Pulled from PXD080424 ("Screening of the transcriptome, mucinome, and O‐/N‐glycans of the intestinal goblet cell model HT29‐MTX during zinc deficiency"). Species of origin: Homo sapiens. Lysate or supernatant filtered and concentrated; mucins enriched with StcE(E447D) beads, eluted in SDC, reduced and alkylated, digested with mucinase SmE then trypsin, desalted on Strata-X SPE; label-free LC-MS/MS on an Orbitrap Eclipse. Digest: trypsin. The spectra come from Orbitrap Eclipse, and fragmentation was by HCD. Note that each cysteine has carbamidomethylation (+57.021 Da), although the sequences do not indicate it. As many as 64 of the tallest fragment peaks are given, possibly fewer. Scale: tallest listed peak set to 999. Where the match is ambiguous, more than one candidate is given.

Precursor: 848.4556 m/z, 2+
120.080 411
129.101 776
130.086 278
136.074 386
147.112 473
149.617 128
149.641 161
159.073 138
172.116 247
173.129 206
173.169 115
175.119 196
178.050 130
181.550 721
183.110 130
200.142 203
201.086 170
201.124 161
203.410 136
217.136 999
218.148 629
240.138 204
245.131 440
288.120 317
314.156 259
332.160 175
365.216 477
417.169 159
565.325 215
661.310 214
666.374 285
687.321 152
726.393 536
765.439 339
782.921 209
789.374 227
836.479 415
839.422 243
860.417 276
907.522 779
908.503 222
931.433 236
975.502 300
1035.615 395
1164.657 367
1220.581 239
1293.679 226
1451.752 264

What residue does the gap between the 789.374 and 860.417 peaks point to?
The spacing comes out at 71.043. That corresponds to alanine (A), residue mass 71.037.

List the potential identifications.
MLSAEEKAAVTSLFAK [99%]

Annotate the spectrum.
217.136 -> a2; 907.522 -> y9; 129.101 -> y1-H2O; 218.148 -> y2; 726.393 -> y14^2; 365.216 -> y3; 147.112 -> y1; 245.131 -> b2; 836.479 -> y8; 120.080 -> immonium F; 1035.615 -> y10; 1164.657 -> y11; 765.439 -> y7; 666.374 -> y6; 130.086 -> y1-NH3; 860.417 -> b8; 1451.752 -> y14; 314.156 -> b3-H2O; 931.433 -> b9; 789.374 -> b7; 1293.679 -> y12; 565.325 -> y5; 782.921 -> y15^2; 332.160 -> b3; 201.086 -> int. AE; 201.124 -> y2-NH3; 159.073 -> int. SA